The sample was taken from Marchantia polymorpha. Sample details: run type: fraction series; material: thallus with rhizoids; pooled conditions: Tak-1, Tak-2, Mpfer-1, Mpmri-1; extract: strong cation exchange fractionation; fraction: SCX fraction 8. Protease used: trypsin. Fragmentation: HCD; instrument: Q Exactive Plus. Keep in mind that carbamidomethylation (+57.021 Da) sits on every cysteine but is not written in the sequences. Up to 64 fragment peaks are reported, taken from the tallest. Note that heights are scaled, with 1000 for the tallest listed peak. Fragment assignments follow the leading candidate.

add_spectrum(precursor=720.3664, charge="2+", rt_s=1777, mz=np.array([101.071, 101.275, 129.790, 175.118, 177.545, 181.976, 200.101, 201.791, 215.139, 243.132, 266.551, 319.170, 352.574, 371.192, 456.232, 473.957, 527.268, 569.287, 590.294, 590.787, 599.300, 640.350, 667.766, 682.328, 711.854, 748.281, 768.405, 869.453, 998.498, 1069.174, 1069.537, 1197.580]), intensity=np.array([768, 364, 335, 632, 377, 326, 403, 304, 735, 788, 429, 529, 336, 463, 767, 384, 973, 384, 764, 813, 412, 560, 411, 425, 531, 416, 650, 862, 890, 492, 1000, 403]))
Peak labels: 175.118 (y1 +R), 319.170 (y3 +SG), 456.232 (y4 +H), 527.268 (y5 +A), 640.350 (y6 +L), 768.405 (y7 +Q), 869.453 (y8 +T), 998.498 (y9 +E), 1069.537 (y10 +A), 1197.580 (y11 +Q), 599.300 (y11^2+), 243.132 (b2 +LE), 371.192 (b3 +Q), 590.294 (y11-18^2+), 590.787 (y11-17^2+), 215.139 (a2), 711.854 (precursor-17^2+), 200.101 (internal QA), 101.071 (imm. Q)
Putative peptide: LEQAETQLAHSGR - 99%
Modifications: none
Elemental formula: C59H98N20O22
Calculated mass: 1438.7165 Da
Intensity explained: 72%
Backbone bonds with an ion: 10 of 12
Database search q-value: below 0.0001
Order not shown by the fragments: L1-E2, S11-G12